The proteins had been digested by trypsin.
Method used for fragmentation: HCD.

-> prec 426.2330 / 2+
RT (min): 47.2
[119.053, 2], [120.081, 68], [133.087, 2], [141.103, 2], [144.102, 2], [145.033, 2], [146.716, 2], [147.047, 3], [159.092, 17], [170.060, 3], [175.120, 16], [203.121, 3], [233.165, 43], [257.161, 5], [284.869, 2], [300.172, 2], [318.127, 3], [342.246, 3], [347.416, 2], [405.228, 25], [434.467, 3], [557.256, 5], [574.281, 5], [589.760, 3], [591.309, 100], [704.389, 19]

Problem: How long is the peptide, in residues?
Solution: Length: 6 residues.

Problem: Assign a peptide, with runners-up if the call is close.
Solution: FLWMVR
Confidence: high

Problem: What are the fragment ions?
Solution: 591.309: y4 | 120.081: imm F | 233.165: a2 | 405.228: y3 | 704.389: y5 | 159.092: imm W | 175.120: y1 | 257.161: y2-NH3 | 574.281: y4-NH3 | 318.127: internal WM | 300.172: internal LW

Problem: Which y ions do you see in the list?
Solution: y1, y3, y4 and y5.

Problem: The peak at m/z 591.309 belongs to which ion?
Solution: The peak at m/z 591.309 belongs to y4, i.e. the last 4 residues (WMVR), charge 1+.

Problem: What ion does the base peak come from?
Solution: The peak at m/z 591.309 is the ion y4, which here means the last 4 residues (WMVR), charge 1+.

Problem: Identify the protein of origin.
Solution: Dolichyl-diphosphooligosaccharide--protein glycosyltransferase subunit STT3A (STT3A, P46977), residues 596 to 601 (other genes whose proteins hold it: 1).